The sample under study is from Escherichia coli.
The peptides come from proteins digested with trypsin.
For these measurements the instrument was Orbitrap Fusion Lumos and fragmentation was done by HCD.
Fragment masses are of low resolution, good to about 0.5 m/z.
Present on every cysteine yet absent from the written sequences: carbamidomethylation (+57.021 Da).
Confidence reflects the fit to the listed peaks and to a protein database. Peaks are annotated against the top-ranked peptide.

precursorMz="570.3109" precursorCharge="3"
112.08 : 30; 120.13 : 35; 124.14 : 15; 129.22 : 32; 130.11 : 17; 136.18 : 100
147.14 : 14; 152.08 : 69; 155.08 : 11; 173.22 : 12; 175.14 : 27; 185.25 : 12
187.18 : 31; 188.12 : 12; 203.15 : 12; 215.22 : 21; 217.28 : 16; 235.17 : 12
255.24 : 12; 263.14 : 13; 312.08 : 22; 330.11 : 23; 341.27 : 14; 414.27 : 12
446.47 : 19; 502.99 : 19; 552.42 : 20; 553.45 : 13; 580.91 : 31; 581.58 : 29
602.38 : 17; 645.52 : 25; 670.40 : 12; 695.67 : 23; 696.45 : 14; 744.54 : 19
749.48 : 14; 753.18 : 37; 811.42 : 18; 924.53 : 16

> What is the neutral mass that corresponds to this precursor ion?
Result 1707.911 Da; calc: (m/z − 1.00728) × 3.

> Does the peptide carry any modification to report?
Yes, this peptide carries oxidation on M2.

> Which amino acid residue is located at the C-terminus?
Arginine, R.

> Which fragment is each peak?
| m/z | ion |
|---|---|
| 175.14 | y1 |
| 446.47 | y8²⁺ |
| 502.99 | y9²⁺ |
| 552.42 | y10²⁺ |
| 580.91 | y11²⁺ |
| 645.52 | y12²⁺ |
| 753.18 | y14²⁺ |
| 187.18 | b2-H2O |

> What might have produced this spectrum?
GM[Oxidation]NTEGVLPGPLRVPR (99%)

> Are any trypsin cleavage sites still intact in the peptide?
1, on the C-terminal side of R13.